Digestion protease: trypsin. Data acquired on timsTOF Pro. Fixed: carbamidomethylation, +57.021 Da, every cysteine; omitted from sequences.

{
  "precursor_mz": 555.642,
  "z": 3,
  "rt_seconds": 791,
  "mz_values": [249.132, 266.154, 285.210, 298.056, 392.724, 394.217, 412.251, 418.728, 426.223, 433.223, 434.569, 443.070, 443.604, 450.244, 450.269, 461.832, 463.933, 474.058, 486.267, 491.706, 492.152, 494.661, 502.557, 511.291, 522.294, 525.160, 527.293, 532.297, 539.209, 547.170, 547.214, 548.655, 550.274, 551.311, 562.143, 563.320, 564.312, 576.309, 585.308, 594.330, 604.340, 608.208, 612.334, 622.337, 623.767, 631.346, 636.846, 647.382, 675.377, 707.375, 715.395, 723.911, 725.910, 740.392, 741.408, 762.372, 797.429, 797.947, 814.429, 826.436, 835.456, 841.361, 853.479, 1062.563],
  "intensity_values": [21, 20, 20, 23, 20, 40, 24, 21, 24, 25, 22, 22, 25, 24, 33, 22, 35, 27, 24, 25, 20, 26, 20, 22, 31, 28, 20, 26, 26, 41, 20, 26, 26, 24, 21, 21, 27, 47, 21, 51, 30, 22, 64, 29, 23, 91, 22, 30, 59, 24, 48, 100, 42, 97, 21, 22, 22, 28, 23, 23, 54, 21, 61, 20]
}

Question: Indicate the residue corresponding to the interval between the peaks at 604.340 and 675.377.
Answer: The separation is 71.037, consistent with alanine (A) at residue mass 71.037.

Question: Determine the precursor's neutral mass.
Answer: Using (m/z − 1.00728) × 3, the mass is 1663.904 Da.

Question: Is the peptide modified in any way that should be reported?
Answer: No modification to report.

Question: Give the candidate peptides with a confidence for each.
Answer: AFGKTVAHLQTVQHK
ID confidence: confident
Competing matches: none in contention

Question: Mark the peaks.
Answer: 394.22 (y3-18), 418.73 (y7-17^2+), 450.24 (internal-AHLQ), 463.93 (y12^3+), 511.29 (y4), 522.29 (y9-18^2+), 527.29 (b10^2+), 594.33 (y5-18), 604.34 (b6), 612.33 (y5), 622.34 (y11-18^2+), 631.35 (y11^2+), 647.38 (a7), 675.38 (b7), 715.40 (y13-17^2+), 723.91 (y13^2+), 740.39 (y6), 797.43 (y14^2+), 835.46 (y7-18), 853.48 (y7)